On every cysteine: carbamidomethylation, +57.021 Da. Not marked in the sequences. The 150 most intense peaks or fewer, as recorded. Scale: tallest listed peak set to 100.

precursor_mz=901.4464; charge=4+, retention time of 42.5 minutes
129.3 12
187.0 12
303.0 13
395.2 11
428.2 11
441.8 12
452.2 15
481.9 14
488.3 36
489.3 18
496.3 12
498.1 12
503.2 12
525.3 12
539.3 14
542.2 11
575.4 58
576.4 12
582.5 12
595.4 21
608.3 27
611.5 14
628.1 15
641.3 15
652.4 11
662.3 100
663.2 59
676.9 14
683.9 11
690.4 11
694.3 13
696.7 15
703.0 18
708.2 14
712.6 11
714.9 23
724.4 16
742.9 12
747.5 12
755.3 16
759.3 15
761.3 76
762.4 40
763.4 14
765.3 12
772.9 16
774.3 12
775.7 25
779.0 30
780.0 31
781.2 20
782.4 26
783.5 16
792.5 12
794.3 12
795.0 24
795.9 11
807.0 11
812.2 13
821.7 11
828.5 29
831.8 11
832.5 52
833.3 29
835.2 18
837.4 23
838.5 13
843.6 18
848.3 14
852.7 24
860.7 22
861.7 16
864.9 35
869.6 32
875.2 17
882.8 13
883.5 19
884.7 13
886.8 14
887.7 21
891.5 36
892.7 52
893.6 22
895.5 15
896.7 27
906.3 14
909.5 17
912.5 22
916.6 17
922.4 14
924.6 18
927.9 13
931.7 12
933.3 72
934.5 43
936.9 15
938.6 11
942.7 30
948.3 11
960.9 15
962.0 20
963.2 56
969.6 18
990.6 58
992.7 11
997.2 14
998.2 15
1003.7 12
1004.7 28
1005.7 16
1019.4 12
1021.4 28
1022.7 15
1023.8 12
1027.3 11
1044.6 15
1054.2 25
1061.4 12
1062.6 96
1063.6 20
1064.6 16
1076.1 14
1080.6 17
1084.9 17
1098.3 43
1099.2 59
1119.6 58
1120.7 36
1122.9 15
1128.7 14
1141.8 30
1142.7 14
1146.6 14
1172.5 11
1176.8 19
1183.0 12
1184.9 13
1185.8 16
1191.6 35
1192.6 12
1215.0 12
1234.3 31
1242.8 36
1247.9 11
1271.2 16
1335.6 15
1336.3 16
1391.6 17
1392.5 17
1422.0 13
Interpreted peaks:
y4	488.3
y5	575.4
y6	662.3
y7	761.3
y8	832.5
y28^3+	942.7
b5	582.5
b8	891.5
b9	1004.7
b11	1247.9
b18^2+	990.6
b21^2+	1098.3
b22^2+	1141.8
b25^2+	1271.2
b26^2+	1335.6
b28^2+	1422.0
y9 or b17^2+	933.3
y21^2+ or y10-H2O	1044.6
y10 or b20^2+	1062.6
y11 or b10	1119.6
y25^2+ or b24^2+	1242.8
y5 13C	576.4
y7 13C	762.4
y8 13C	833.3
b9 13C	1005.7
Possible identities:
- LAQLRPVILDKPGNFSDDSGASSDGETAVSSPSER	99%
Elemental formula: C151H244N44O58; Calculated monoisotopic mass: 3601.7496 Da; Precursor mass error: +1.9 ppm; Intensity explained: 31%; Cleavages seen: 15 of 34; Residues the ladder does not order: L1-R5, P6-V7, D10-K11, P12-D18, S19-A21, S23-G25, P32-R35

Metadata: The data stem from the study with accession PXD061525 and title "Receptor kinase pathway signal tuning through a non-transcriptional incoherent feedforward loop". Sample species: Arabidopsis thaliana. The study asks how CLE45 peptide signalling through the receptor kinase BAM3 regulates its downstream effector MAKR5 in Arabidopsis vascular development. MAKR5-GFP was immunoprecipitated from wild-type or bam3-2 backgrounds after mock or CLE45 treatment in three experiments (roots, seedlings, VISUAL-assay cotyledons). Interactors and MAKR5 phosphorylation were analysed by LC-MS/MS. Sample conditions: treatment: CLE45 peptide; material: roots; dose: 20 nM; time: 3 h treatment; extract: anti-GFP immunoprecipitate, gel lane 15-250 kDa. Proteins were proteolysed with trypsin. The spectra were recorded on Orbitrap Fusion. Fragments were measured at unit resolution, so match them within 0.5 m/z.